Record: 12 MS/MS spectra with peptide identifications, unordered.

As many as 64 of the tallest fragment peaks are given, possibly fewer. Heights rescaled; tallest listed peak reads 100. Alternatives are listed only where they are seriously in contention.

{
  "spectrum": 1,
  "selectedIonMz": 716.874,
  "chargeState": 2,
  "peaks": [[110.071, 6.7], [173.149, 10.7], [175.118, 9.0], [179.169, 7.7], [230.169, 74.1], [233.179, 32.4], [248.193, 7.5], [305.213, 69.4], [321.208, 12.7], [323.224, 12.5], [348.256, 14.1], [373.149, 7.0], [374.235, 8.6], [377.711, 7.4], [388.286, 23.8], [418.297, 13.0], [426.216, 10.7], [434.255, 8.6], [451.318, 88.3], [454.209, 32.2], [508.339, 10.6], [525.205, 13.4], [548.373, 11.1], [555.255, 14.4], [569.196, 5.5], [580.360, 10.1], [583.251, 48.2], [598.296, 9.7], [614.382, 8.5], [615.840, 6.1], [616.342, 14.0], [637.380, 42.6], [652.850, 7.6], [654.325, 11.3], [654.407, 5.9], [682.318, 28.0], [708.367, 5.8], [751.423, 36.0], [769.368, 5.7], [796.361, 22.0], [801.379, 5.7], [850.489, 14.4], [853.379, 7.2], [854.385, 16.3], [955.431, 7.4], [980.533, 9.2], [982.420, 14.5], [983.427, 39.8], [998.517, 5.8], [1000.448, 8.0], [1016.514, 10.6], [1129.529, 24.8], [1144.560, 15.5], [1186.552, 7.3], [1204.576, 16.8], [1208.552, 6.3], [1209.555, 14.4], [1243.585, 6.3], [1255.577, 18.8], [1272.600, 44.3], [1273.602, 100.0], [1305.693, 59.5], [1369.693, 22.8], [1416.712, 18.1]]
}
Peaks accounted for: y1 at 451.318; tag ion at 305.213; b2 at 583.251; y3 at 637.380; y4 at 751.423; b1 at 454.209; b3 at 682.318; b4 at 796.361; b6 at 982.420; a2 at 555.255; y5 at 850.489; a3 at 654.325; a1 at 426.216; y2 at 580.360; b5 at 853.379
Putative peptide: [+304.2071]-C[+45.9877]EVNGEK[+304.2071] (confidence 90%)

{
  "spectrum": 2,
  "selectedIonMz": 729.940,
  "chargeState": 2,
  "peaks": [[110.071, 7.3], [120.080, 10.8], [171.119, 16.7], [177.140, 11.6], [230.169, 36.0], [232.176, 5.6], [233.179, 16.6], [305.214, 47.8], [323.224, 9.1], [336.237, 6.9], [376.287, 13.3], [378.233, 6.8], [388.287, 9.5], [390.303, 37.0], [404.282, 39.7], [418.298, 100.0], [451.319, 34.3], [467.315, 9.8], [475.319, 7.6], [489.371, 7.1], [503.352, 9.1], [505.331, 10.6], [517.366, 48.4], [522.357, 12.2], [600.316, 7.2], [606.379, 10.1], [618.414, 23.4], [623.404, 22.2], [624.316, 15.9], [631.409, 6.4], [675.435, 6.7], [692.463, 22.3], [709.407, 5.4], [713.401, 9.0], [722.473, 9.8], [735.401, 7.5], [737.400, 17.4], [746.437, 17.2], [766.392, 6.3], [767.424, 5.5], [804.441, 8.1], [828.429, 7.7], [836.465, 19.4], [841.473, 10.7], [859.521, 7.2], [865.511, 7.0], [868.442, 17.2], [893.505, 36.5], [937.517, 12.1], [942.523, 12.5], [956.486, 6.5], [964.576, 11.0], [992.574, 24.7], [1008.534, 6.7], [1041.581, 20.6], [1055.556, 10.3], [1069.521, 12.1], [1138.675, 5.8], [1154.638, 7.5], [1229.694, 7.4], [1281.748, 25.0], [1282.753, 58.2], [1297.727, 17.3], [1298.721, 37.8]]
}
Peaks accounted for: b1 at 418.298; tag ion at 305.214; a1 at 390.303; y1 at 451.319; y3 at 623.404; y7 at 1041.581; b5 at 836.465; b4 at 737.400; b3 at 624.316; y2 at 522.357; b6 at 937.517; y2-NH3 at 505.331; y3-NH3 at 606.379; y4 at 722.473; b2 at 475.319; a4 at 709.407
Putative peptide: [+304.2071]-IGC[+45.9877]IVTAK[+304.2071] (confidence 90%)

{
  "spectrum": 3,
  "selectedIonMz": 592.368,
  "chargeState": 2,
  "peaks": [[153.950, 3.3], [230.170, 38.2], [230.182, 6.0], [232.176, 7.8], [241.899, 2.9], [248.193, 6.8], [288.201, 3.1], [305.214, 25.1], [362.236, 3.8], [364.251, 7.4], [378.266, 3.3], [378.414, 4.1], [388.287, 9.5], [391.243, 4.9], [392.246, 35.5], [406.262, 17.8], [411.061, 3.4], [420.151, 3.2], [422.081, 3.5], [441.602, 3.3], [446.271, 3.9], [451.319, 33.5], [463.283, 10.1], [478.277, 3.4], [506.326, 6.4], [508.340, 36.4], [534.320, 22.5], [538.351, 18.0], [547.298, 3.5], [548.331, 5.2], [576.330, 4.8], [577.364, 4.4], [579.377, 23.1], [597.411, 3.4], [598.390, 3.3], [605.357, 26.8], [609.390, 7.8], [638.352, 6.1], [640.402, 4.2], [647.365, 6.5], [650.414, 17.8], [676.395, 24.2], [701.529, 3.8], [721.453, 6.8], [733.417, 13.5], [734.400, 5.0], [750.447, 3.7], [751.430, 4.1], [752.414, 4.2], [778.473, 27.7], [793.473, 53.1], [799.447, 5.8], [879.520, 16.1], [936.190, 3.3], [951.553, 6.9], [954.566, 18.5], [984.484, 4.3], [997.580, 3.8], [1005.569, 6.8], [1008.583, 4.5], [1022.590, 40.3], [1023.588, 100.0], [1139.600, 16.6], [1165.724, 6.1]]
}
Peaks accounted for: y2 at 508.340; y1 at 451.319; y6 at 778.473; b4 at 605.357; tag ion at 305.214; b5 at 676.395; y3 at 579.377; b3 at 534.320; b1 at 406.262; y4 at 650.414; b6 at 733.417; b2 at 463.283; y5 at 721.453; a3 at 506.326; a4 at 577.364; a1 at 378.266
Putative peptide: [+304.2071]-TGAAAGK[+304.2071] (confidence 99%)

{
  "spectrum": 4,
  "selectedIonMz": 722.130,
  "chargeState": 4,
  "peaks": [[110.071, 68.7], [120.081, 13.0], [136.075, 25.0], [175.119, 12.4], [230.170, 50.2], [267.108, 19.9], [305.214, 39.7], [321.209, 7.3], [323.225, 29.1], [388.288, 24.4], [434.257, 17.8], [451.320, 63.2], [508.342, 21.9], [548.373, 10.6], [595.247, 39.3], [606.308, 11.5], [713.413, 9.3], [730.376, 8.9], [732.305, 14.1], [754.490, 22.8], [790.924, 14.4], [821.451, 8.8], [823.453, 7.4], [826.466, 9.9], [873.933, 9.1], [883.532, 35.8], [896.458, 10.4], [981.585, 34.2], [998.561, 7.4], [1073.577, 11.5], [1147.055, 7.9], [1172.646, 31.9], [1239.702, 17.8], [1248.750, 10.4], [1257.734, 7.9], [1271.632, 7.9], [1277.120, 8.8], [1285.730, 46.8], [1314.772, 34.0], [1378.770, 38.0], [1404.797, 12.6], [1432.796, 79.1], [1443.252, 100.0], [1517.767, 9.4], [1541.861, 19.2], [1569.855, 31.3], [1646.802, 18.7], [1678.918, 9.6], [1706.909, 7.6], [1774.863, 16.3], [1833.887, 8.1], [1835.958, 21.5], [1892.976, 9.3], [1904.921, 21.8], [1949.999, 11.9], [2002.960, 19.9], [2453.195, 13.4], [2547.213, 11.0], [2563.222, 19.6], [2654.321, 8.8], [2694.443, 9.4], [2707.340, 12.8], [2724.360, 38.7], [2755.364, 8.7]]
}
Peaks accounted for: p++ at 1443.252; y1 at 451.320; tag ion at 305.214; y4 at 883.532; b3 at 981.585; y3 at 754.490; y13 at 1904.921; b12 at 2002.960; b9 at 1646.802; b1 at 434.257; y7 at 1239.702; b10 at 1774.863; Imm-F at 120.081; b8 at 1517.767; y11++ at 873.933; y12 at 1833.887; y5 at 998.561
Putative peptide: [+304.2071]-EK[+304.2071]DASTC[+45.9877]QEQLDEFRK[+304.2071] (confidence 90%)

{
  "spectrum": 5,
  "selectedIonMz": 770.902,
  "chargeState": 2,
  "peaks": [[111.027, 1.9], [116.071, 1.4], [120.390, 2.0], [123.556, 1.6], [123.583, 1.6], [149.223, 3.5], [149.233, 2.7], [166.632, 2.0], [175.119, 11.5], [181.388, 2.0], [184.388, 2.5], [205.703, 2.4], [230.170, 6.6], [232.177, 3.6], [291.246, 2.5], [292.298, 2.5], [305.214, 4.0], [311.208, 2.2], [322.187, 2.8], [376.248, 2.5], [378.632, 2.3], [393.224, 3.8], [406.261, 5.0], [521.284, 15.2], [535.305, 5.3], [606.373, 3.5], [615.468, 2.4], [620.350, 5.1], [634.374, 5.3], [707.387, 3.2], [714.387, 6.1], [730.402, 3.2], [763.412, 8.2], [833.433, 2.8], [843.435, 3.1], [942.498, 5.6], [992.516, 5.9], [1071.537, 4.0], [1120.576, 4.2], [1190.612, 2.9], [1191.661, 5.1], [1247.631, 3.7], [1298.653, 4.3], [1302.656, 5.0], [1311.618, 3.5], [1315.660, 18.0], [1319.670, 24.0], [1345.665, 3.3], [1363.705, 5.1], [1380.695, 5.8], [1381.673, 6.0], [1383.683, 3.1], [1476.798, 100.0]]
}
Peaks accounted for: y1 at 175.119; b4 at 763.412; y6-CH4SO at 714.387; b6 at 992.516; y8-CH4SO at 942.498; b3 at 634.374; b2 at 535.305; b1 at 406.261; b7 at 1120.576; tag ion at 305.214; y9-CH4SO at 1071.537; a3 at 606.373; y7-CH4SO at 843.435
Putative peptide: [+304.2071]-TEVETQQVM[+15.9949]R (confidence 90%)

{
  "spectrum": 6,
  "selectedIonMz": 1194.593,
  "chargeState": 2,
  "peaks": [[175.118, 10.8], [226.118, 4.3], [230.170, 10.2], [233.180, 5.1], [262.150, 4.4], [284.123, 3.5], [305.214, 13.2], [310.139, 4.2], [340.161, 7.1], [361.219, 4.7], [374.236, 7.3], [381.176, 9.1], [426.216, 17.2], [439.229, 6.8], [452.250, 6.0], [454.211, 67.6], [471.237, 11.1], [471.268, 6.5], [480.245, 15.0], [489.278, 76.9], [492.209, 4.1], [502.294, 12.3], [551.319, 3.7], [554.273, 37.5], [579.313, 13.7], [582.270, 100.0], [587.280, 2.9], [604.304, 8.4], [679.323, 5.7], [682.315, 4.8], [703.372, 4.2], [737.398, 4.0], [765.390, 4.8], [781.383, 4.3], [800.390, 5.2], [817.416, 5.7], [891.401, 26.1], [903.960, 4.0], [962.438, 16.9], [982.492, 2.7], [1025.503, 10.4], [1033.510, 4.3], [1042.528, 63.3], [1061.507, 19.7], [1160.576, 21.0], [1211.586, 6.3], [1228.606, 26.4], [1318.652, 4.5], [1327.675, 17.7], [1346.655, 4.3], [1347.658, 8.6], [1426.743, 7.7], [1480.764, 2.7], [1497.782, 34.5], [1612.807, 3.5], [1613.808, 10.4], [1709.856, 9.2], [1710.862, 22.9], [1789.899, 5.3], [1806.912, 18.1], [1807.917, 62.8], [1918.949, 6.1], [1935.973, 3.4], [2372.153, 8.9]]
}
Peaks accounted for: b2 at 582.270; y4 at 489.278; b1 at 454.211; y9 at 1042.528; a2 at 554.273; y13 at 1497.782; y10 at 1228.606; b5 at 891.401; b8 at 1160.576; b7 at 1061.507; y16 at 1806.912; y11 at 1327.675; a1 at 426.216; b6 at 962.438; internal PPDAV at 480.245; internal PPDAVV at 579.313; tag ion at 305.214; y1 at 175.118; y9-NH3 at 1025.503; y15 at 1709.856; internal PPDA at 381.176; y5 at 604.304; y12 at 1426.743; internal PQN at 340.161; internal PQNV at 439.229; y4-H2O at 471.268; y10-NH3 at 1211.586; b3 at 679.323; y7 at 817.416; y16-NH3 at 1789.899; y7-NH3 at 800.390; internal PQNVDQ at 682.315; y3 at 361.219; a9 at 1318.652; y2 at 262.150; a7 at 1033.510; internal QP at 226.118; b9 at 1346.655; y6 at 703.372; internal PPD at 310.139; y16++ at 903.960; y14 at 1612.807; internal PDA at 284.123; y5-NH3 at 587.280; y13-NH3 at 1480.764
Putative peptide: [+304.2071]-C[+45.9877]QPPDAVVWPQNVDQVSR (confidence 90%)

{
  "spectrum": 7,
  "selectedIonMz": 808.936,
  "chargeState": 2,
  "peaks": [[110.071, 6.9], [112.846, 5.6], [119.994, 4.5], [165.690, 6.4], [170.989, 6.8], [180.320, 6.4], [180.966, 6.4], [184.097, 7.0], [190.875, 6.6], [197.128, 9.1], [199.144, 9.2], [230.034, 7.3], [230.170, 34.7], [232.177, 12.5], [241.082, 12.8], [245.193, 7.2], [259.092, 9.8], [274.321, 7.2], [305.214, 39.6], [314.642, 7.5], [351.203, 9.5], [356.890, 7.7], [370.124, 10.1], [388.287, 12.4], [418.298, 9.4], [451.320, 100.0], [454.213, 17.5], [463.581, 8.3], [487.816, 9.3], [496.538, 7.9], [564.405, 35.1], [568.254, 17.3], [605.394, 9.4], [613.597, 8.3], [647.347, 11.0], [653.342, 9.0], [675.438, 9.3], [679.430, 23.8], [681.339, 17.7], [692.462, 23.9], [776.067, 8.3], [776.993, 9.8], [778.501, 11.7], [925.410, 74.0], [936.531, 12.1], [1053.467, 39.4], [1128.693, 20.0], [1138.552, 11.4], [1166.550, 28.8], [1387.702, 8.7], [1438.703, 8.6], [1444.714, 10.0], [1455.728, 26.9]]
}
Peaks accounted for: y1 at 451.320; b5 at 925.410; tag ion at 305.214; b6 at 1053.467; y2 at 564.405; b7 at 1166.550; y3 at 692.462; b3 at 681.339; b1 at 454.213; b2 at 568.254; y5 at 936.531; a7 at 1138.552; y3-NH3 at 675.438; a3 at 653.342
Putative peptide: [+304.2071]-C[+45.9877]NLEDQIK[+304.2071] (confidence 90%)

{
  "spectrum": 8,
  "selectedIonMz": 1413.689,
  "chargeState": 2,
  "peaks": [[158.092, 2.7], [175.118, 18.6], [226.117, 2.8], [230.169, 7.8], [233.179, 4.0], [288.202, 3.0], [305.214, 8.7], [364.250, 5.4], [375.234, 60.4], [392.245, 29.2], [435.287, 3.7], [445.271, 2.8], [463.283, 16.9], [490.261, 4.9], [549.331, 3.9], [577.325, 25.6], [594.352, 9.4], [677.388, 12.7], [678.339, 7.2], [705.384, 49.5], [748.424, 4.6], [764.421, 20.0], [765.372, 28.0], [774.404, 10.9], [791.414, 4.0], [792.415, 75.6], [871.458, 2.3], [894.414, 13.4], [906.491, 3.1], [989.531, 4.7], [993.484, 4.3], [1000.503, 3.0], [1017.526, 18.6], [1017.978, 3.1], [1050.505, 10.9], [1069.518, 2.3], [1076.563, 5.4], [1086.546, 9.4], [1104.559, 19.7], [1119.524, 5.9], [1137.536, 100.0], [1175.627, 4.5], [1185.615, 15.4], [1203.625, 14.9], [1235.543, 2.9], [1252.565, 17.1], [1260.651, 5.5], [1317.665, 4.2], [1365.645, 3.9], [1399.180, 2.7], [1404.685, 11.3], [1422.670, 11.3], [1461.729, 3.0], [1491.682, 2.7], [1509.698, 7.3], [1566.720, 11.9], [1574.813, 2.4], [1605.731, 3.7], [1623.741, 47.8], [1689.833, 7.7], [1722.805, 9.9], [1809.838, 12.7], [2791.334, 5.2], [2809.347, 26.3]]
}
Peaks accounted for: y11 at 1137.536; b5 at 792.415; y3 at 375.234; b4 at 705.384; y17 at 1623.741; b1 at 392.245; y7 at 765.372; b3 at 577.325; a5 at 764.421; b8 at 1104.559; y1 at 175.118; b7 at 1017.526; y12 at 1252.565; b2 at 463.283; b9-H2O at 1185.615; b9 at 1203.625; y8 at 894.414; y19 at 1809.838; a4 at 677.388; y16 at 1566.720; y14 at 1422.670; y10 at 1050.505; b5-H2O at 774.404; y18 at 1722.805; b8-H2O at 1086.546; tag ion at 305.214; b15 at 1689.833; y15 at 1509.698; y6 at 678.339; y11-H2O at 1119.524; b10 at 1260.651; a8 at 1076.563; a1 at 364.250; y4 at 490.261; a7 at 989.531; a9 at 1175.627; y9 at 993.484; b11 at 1317.665; y13 at 1365.645; a3 at 549.331; y17-H2O at 1605.731; a2 at 435.287; y21++ at 1017.978; b7-NH3 at 1000.503; b13 at 1461.729; y2 at 288.202; y12-NH3 at 1235.543; internal PQ at 226.117; b2-H2O at 445.271; y15-H2O at 1491.682; y1-NH3 at 158.092; b14 at 1574.813; b6-H2O at 871.458
Putative peptide: [+304.2071]-SANQSPQSVGGSGIDSGVESTSDSLR (confidence 99%)

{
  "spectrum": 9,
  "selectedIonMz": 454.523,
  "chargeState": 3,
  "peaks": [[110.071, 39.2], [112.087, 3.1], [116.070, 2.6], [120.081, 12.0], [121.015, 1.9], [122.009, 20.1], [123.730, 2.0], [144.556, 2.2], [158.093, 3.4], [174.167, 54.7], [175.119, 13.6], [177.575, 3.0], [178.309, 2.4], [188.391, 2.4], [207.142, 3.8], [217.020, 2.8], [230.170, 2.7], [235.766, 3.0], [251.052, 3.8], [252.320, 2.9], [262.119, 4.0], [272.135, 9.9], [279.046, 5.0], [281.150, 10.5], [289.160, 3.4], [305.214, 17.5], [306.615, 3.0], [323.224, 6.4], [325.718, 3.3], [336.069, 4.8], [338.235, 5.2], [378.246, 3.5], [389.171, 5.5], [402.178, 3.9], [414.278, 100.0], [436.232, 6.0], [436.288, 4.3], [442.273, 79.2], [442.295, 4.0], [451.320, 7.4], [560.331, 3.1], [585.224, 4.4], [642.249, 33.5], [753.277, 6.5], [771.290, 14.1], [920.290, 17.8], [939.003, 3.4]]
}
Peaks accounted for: a1 at 414.278; b1 at 442.273; Imm-H at 110.071; y5 at 642.249; y7 at 920.290; tag ion at 305.214; y6 at 771.290; y1 at 175.119; Imm-F at 120.081; y2-NH3 at 272.135; y6-H2O at 753.277; y3 at 436.232; b4++ at 389.171; internal C[+45.9877]E at 279.046; internal C[+45.9877]EG at 336.069; y4 at 585.224; internal FN at 262.119; internal C[+45.9877]E-CO at 251.052; y2 at 289.160; y1-NH3 at 158.093; Imm-R-NH3 at 112.087
Putative peptide: [+304.2071]-HC[+45.9877]EGC[+45.9877]FNR (confidence 90%)

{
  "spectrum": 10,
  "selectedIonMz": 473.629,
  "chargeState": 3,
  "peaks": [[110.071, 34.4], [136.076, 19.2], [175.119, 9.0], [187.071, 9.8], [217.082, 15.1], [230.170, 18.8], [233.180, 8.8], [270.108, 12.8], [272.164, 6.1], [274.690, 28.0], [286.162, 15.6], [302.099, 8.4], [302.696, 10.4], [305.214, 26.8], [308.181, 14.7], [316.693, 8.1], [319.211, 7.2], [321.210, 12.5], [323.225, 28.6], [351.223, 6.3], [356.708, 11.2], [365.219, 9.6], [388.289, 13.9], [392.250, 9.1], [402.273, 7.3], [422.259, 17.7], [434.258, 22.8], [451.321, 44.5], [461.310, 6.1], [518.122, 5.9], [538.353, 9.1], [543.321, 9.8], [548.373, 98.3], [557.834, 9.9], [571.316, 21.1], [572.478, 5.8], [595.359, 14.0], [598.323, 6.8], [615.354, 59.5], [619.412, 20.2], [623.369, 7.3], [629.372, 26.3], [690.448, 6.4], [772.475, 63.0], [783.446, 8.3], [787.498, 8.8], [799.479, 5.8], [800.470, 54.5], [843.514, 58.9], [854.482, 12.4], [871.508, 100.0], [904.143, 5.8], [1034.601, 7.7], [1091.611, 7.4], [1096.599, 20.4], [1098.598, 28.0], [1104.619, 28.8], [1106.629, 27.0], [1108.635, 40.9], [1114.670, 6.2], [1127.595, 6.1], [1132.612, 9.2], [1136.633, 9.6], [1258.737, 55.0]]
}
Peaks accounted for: b6 at 871.508; y2 at 548.373; a5 at 772.475; b3-NH3 at 615.354; a6 at 843.514; b5 at 800.470; y1 at 451.321; y2++ at 274.690; tag ion at 305.214; y3 at 619.412; b3-NH3++ at 308.181; b6-NH3 at 854.482; b4-NH3++ at 356.708; b4++ at 365.219; y5 at 787.498; b5-NH3 at 783.446; b3++ at 316.693; y4 at 690.448
Putative peptide: [+304.2071]-RGNPAAPK[+304.2071] (confidence 99%)

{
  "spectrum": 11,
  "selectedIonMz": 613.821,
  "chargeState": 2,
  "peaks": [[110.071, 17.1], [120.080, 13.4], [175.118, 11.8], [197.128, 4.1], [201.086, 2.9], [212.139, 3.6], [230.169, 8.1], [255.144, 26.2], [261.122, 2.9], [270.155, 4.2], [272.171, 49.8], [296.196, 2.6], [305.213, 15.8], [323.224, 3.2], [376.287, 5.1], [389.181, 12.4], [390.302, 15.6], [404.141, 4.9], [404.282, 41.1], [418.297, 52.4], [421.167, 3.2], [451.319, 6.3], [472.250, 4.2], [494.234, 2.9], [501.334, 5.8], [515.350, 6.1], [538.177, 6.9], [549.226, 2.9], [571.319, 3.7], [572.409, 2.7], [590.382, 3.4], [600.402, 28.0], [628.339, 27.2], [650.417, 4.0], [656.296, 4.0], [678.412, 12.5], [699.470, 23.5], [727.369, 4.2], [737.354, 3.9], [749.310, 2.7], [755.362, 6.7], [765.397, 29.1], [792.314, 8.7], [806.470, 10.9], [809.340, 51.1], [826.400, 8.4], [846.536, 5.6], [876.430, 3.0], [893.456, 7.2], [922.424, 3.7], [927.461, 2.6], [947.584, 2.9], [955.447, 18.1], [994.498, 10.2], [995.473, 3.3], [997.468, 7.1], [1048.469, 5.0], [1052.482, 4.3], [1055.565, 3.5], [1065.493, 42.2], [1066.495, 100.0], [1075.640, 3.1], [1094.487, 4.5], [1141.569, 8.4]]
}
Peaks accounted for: b1 at 418.297; y6 at 809.340; y2 at 272.171; y2-NH3 at 255.144; tag ion at 305.213; a1 at 390.302; b3 at 678.412; internal PYQ at 389.181; y1 at 175.118; b4 at 806.470; y6-NH3 at 792.314; internal PYQC[+45.9877] at 538.177; b2 at 515.350; y3-NH3 at 404.141; a3 at 650.417; y3 at 421.167; y4 at 549.226
Putative peptide: [+304.2071]-LPYQC[+45.9877]PR (confidence 90%)

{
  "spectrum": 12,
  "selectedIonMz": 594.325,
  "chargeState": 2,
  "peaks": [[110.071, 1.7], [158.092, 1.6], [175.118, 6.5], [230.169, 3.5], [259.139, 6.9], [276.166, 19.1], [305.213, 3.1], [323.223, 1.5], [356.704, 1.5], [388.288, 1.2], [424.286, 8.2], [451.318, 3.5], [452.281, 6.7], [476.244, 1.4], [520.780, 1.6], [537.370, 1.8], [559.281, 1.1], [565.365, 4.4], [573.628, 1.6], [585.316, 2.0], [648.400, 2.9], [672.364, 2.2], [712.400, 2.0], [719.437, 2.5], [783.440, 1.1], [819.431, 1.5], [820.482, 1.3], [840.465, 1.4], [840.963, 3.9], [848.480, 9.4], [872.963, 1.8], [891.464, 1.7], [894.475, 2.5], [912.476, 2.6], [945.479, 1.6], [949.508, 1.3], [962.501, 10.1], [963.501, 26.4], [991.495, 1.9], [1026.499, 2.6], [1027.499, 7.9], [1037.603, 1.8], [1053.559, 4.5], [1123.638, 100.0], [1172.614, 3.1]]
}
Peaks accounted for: y2 at 276.166; b5-CH4SO at 848.480; a1 at 424.286; y2-NH3 at 259.139; b1 at 452.281; y1 at 175.118; b2 at 565.365; tag ion at 305.213; b3-CH4SO at 648.400; b5 at 912.476; b4-CH4SO at 719.437; b5-H2O at 894.475; y6-CH4SO at 672.364; b3 at 712.400; p-H2O++ at 585.316; a2 at 537.370; y1-NH3 at 158.092; y4 at 476.244; y5-CH4SO at 559.281; b4 at 783.440
Putative peptide: [+304.2071]-FLM[+15.9949]AETR (confidence 99%)

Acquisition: The sample was sourced from Mus musculus. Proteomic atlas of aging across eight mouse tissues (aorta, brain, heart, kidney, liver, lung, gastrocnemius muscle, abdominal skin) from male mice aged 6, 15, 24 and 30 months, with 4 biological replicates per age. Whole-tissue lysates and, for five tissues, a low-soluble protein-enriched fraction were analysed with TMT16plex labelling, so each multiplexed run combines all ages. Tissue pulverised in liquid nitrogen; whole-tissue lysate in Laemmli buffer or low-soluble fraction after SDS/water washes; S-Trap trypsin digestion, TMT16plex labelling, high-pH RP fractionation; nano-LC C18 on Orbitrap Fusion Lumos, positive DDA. Proteins were digested with trypsin. For these measurements the instrument was Orbitrap Fusion Lumos.